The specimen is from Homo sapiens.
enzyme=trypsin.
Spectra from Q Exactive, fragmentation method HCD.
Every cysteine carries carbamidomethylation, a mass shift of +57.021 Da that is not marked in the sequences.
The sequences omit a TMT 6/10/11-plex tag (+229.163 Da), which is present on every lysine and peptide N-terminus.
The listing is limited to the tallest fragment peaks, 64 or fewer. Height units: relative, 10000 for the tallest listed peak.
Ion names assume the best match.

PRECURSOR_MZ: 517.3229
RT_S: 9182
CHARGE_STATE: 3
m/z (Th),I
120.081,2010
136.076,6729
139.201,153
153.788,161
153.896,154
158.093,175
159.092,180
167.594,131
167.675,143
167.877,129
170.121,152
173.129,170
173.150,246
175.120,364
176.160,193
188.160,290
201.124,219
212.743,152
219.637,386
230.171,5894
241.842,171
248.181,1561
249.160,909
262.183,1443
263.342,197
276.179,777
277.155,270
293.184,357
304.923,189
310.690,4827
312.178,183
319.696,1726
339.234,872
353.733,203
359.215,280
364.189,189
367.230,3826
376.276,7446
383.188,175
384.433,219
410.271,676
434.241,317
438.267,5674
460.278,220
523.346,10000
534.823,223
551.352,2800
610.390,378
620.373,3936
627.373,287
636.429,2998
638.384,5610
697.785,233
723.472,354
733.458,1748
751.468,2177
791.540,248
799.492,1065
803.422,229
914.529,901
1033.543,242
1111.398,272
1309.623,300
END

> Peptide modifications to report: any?
Modifications to report: none.

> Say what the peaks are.
120.081 is imm(F), 136.076 is imm(Y), 173.129 is internal-LS-CO, 201.124 is internal-LS, 219.637 is b2++, 230.171 is whole tag, 249.160 is internal-LY-CO, 276.179 is b3++, 277.155 is internal-LY, 310.690 is b4-H2O++, 319.696 is b4++, 339.234 is a1, 364.189 is internal-SLY, 367.230 is b1, 376.276 is y1, 410.271 is a2, 438.267 is b2, 523.346 is y2, 551.352 is b3, 610.390 is a4, 620.373 is b4-H2O, 636.429 is y3, 638.384 is b4, 723.472 is a5, 733.458 is b5-H2O, 751.468 is b5, 799.492 is y4, 914.529 is b6

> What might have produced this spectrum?
#1 HALSLYLFK [0.99]

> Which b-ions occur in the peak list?
b1, b2, b3, b4, b5 and b6.

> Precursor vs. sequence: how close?
The theoretical value, m/z 517.3217, yields a relative error of +2.2 ppm.

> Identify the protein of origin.
Ras GTPase-activating-like protein IQGAP1 (IQGAP1, P46940), residues 153 to 161; number of other genes with the same peptide: 1.

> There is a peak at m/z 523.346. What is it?
What appears at m/z 523.346 is y2, namely the last 2 residues (FK), charge 1+.